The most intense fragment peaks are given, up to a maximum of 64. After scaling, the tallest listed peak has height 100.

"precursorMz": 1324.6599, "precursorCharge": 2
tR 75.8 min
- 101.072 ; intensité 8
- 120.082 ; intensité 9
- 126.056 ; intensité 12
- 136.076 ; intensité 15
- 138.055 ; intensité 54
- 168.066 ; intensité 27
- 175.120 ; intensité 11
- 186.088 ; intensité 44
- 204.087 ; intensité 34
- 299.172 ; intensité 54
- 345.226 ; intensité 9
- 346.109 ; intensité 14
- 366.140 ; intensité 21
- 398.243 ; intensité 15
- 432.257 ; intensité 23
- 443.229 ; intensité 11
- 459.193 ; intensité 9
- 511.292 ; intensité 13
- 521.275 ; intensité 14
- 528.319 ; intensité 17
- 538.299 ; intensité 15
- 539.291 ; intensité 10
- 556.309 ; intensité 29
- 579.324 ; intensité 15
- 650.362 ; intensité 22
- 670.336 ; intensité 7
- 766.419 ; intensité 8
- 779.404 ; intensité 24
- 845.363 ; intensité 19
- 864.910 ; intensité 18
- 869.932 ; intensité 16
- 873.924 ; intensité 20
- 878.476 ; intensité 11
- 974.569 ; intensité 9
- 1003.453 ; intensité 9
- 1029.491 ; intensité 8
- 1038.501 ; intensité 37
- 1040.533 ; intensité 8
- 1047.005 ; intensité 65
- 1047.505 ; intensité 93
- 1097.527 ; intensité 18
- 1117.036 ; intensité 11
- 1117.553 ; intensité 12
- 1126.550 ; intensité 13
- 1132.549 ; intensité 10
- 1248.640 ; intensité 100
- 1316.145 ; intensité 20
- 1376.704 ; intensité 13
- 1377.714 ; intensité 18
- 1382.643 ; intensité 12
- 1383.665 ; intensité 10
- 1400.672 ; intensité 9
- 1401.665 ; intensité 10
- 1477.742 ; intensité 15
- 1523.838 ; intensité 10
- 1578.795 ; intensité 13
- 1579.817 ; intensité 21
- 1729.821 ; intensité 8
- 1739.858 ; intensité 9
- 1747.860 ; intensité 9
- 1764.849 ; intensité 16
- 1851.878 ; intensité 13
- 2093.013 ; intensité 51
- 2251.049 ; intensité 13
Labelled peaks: {"1248.640": "y11", "1047.505": "y20 2+ 13C", "1047.005": "y20 2+", "299.172": "b3", "2093.013": "y20", "186.088": "b2", "1038.501": "y9", "556.309": "b6", "779.404": "y7", "432.257": "y4", "650.362": "y6", "1316.145": "precursor-NH3 2+", "873.924": "y16-H2O 2+", "1097.527": "y21 2+", "1377.714": "y12 13C", "1764.849": "y16", "579.324": "y5", "398.243": "b4", "538.299": "b6-H2O", "1477.742": "y13", "1578.795": "y14", "1376.704": "y12", "1851.878": "y17", "2251.049": "y22", "1382.643": "b15-H2O", "1117.036": "y22-H2O 2+", "175.120": "y1", "878.476": "y8", "539.291": "b6-NH3", "1401.665": "b15 13C", "1400.672": "b15", "120.082": "imm. F", "1747.860": "y16-NH3", "345.226": "y3", "101.072": "imm. Q"}
Call: GQIVGTPGSSGETTQPIC(cam)VEAFSGLR
Match probability: 99%
Lower-ranked matches: none close
Calculated monoisotopic mass: 2647.2912 Da
Share of listed intensity explained: 66%
Backbone bonds with an ion: 19 of 25
Source protein: Protein MCM10 homolog (MCM10, Q7L590)
Taxon: Homo sapiens
Residues whose order the peaks leave open: G1-Q2, P7-S9, G11-E12, P16-I17, G24-L25

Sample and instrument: The sample comes from Homo sapiens. Conditions of this sample: extract: whole proteome; method: triplex SILAC (light/medium/heavy), basic reversed-phase fractionation, Q Exactive; silac mix: light DMSO, medium lenalidomide 1 uM, heavy lenalidomide 10 uM; fraction: 10. Proteolysis was carried out with trypsin. Fragmentation method: HCD.